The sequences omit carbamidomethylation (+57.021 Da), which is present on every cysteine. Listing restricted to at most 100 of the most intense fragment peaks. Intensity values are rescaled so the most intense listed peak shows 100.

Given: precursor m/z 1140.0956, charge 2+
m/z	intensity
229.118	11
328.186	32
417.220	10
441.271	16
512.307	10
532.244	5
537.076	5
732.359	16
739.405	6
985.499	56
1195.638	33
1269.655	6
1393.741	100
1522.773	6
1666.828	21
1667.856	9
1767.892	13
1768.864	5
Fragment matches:
1393.741  y13
985.499  y9
1195.638  y11
328.186  b3
1666.828  y16
441.271  b4
732.359  y6
1767.892  y17
229.118  b2
417.220  y3
512.307  b5
739.405  b8-H2O
1522.773  y14
532.244  y4
Candidate: DIVIATGSEPTPLPGVTVDNQR, firm, 99%
Modifications: none
Monoisotopic mass: 2278.1805 Da
Explained intensity: 93%
Bonds covered: 12 of 21
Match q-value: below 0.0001
Stretches of unproven order: D1-I2, G7-S8, P10-T11, P12-L13, P14-V16, T17-V18, N20-R22

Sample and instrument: The specimen is from Pseudomonas putida KT2440. Sample conditions: strain: PaW85 (KT2440 isogenic); material: whole cells; genotype: truA deletion; medium: M9 glucose + casamino acids; time: mid-log phase. The sample was digested using trypsin. Analysis was carried out on LTQ Orbitrap XL.